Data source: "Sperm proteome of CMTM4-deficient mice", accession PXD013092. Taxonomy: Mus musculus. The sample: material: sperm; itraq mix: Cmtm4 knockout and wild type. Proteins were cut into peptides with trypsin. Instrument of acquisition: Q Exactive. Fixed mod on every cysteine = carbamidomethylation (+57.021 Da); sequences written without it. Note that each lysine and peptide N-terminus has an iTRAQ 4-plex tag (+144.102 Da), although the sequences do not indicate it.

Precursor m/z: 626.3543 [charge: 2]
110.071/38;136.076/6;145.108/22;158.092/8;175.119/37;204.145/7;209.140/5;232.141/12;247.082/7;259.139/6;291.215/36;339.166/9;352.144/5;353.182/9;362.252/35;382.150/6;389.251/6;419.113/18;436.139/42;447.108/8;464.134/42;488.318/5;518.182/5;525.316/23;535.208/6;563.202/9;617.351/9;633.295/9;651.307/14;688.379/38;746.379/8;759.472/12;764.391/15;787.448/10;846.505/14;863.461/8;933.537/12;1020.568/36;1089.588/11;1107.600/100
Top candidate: SSSSGTLVLTR
Confidence in the match: 0.99
PTMs: only the fixed ones
Molecular formula: C49[13C]3H94N15[15N]O19
Calculated monoisotopic mass: 1250.6952 Da
Precursor error: -0.9 ppm
Bond coverage: 8 of 10
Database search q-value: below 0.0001
Source protein: Golgi-associated RAB2 interactor protein 2 (Garin2, D3YV92)
Organism: Mus musculus
Peak identities: tag ion = 145.108; y1-NH3 = 158.092; y1 = 175.119; a1 = 204.145; b1 = 232.141; y2-NH3 = 259.139; y3 = 389.251; y4 = 488.318; precursor-H2O++ = 617.351; b6-H2O = 633.295; b6 = 651.307; b7-H2O = 746.379; y7 = 759.472; b7 = 764.391; y8 = 846.505; b8 = 863.461; y9 = 933.537; y10 = 1020.568